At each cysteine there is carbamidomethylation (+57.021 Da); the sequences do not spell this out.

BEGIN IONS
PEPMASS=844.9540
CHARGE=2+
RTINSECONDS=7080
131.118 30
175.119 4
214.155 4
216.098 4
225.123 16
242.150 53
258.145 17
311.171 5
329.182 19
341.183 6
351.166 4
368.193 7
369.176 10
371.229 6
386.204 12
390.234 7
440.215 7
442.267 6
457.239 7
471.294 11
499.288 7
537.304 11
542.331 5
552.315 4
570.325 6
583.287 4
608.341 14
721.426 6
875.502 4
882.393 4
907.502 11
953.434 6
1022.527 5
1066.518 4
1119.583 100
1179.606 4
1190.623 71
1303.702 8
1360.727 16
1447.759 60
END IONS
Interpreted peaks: 390.234 = y4 | 537.304 = y5 | 608.341 = y6 | 721.426 = y7 | 907.502 = y8 | 1022.527 = y9 | 1119.583 = y10 | 1190.623 = y11 | 1303.702 = y12 | 1360.727 = y13 | 1447.759 = y14 | 242.150 = b2 | 329.182 = b3 | 386.204 = b4 | 499.288 = b5 | 570.325 = b6 | 225.123 = b2-NH3 | 311.171 = b3-H2O | 368.193 = b4-H2O | 369.176 = b4-NH3 | 552.315 = b6-H2O | 214.155 = a2 | 471.294 = a5 | 542.331 = a6 | 216.098 = int QS | 258.145 = int SGI | 583.287 = int PDWLA
Best candidate: LQSGIAPDWLAFGSVK
Certainty: very high, 99%
Other possibilities: none found
Chemical formula: C79H121N19O22
Precursor error: +0.1 ppm
Share of listed intensity explained: 84%
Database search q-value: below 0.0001
Observed mass: 1687.893 Da
Order not shown by the fragments: L1-Q2, G13-K16

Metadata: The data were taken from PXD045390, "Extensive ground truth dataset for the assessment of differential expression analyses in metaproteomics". The proteins were cleaved with trypsin. Which instrument and fragmentation? Orbitrap Exploris 480 and HCD.